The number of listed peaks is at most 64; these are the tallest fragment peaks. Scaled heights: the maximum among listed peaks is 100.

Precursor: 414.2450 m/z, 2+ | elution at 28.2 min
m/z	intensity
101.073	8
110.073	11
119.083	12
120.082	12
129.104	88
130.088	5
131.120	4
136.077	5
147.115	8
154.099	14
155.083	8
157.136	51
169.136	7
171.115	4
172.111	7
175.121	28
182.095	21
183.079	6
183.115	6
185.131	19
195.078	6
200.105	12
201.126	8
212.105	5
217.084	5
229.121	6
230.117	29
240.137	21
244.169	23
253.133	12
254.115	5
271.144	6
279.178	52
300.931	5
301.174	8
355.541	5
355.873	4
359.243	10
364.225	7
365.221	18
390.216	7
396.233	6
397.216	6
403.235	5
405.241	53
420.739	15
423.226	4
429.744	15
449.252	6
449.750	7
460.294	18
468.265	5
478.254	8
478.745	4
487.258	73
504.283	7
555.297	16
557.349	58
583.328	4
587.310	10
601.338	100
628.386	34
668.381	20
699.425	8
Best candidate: QAAPTALR (confidence 0.99)
Chemical formula: C35H62N12O11
Error: +11.3 ppm
Matched intensity: 34%
Cleavages seen: 6 of 7
Precursor neutral mass: 826.475 Da
Peptide ends: one end was not made by the enzyme
Explained peaks: 101.07 [a1]; 172.11 [a2]; 175.12 [y1]; 182.10 [b2-H2O]; 183.08 [b2-NH3]; 200.11 [b2]; 240.14 [internal AAP]; 253.13 [b3-H2O]; 254.12 [b3-NH3]; 271.14 [b3]; 279.18 [y5²⁺]; 359.24 [y3]; 405.24 [precursor-H2O²⁺]; 460.29 [y4]; 557.35 [y5]; 628.39 [y6]; 699.43 [y7]

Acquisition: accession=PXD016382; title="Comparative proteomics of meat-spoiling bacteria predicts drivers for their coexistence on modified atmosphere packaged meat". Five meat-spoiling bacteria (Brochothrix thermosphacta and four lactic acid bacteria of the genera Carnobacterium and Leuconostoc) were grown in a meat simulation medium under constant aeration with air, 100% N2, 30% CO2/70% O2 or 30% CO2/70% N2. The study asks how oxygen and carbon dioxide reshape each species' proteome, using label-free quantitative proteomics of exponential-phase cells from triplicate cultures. Recorded for this sample: material: bacterial cells; medium: meat simulation medium; time: exponential growth phase. Proteolytic enzyme: trypsin. MS instrument: Q Exactive HF-X | fragmentation: HCD.